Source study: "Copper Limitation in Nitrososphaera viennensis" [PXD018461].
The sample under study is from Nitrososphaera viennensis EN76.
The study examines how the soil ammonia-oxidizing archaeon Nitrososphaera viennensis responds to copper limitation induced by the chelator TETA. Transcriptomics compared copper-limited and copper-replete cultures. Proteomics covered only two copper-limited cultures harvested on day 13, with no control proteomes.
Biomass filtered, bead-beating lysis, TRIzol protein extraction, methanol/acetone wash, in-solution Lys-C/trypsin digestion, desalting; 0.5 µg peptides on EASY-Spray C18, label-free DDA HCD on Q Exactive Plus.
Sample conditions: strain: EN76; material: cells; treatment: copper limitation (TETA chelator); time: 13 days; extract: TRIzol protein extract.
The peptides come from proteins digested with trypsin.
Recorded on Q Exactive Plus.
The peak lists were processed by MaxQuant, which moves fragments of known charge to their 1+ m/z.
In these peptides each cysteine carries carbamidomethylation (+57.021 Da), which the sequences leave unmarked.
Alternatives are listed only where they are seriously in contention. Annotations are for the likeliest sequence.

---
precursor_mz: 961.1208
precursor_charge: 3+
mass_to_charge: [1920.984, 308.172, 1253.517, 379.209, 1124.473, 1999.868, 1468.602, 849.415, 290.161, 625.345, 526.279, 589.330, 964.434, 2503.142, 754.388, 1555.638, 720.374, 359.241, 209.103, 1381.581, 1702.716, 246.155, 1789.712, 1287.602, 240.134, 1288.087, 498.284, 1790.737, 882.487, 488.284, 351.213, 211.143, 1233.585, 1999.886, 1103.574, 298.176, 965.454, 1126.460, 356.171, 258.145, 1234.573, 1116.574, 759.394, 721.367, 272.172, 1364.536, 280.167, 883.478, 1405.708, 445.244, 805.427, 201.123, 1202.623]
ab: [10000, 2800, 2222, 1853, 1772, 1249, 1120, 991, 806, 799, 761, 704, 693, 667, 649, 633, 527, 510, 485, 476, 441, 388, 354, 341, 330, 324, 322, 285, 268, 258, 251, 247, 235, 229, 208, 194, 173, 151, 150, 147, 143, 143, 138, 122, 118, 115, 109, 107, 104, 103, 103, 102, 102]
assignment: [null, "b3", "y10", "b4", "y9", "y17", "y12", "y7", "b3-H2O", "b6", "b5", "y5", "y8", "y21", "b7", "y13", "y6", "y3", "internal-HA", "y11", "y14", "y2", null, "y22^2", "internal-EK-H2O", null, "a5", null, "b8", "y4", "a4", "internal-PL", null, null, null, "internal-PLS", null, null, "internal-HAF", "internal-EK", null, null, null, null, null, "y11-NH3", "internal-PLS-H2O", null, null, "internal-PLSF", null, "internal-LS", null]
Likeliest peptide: GLHAFVEKPLSFSSQECDEMTELAR
Reliability: 0.99
Other possibilities: n/a
Formula: C124H193N33O42S2
Calculated mass: 2880.3422 Da
Error: -0.6 ppm
Share of listed intensity explained: 64%
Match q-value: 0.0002
Taxon: Nitrososphaera viennensis
Measured neutral mass: 2880.341 Da
Stretches of unproven order: G1-H3, P9-S11, A24-R25